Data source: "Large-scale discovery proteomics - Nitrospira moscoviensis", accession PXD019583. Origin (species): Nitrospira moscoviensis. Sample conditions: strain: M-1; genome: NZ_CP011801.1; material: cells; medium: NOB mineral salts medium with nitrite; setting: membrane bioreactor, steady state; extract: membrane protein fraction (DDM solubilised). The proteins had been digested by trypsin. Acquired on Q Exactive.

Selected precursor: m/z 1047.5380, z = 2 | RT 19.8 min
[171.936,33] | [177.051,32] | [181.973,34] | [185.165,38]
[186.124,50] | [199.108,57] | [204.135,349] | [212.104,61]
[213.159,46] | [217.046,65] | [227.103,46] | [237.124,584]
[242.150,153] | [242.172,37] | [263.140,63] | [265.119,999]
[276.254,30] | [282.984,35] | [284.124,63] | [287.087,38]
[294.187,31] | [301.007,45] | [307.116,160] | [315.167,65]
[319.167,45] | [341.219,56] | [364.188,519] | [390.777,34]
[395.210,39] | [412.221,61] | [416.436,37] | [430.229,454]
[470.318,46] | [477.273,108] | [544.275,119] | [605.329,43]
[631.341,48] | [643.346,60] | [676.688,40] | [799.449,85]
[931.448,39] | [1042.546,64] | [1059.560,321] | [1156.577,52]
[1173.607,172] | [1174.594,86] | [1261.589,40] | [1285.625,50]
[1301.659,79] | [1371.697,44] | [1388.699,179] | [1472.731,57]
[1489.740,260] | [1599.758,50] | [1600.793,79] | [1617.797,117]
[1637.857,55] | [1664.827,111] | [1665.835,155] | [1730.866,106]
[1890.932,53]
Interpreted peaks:
- 204.135: y2
- 430.229: y4
- 544.275: y5
- 643.346: y6
- 799.449: y7
- 1059.560: y9
- 1173.607: y10
- 1301.659: y11
- 1388.699: y12
- 1489.740: y13
- 1617.797: y14
- 1730.866: y15
- 265.119: b2
- 364.188: b3
- 477.273: b4
- 605.329: b5
- 1664.827: b14
- 1890.932: b16
- 186.124: y2-H2O
- 315.167: y3-H2O
- 412.221: y4-H2O
- 1042.546: y9-NH3
- 1156.577: y10-NH3
- 1472.731: y13-NH3
- 1600.793: y14-NH3
- 237.124: a2
- 185.165: VL-CO internal
- 199.108: PE-CO internal
- 212.104: NP internal
- 213.159: VL internal
- 227.103: PE internal
- 242.150: LQ internal
- 263.140: YV internal
- 284.124: PEG internal
- 341.219: VLQ internal
- 1665.835: b14 iso1
Top hit: TYVLQTSQNPYRVNPEGK (confidence 99%)
Modifications: none; Formula: C92H144N26O30; Calculated monoisotopic mass: 2093.0542 Da; Mass error: +3.5 ppm; Cleavages seen: 13 of 17; Taxon: Nitrospira moscoviensis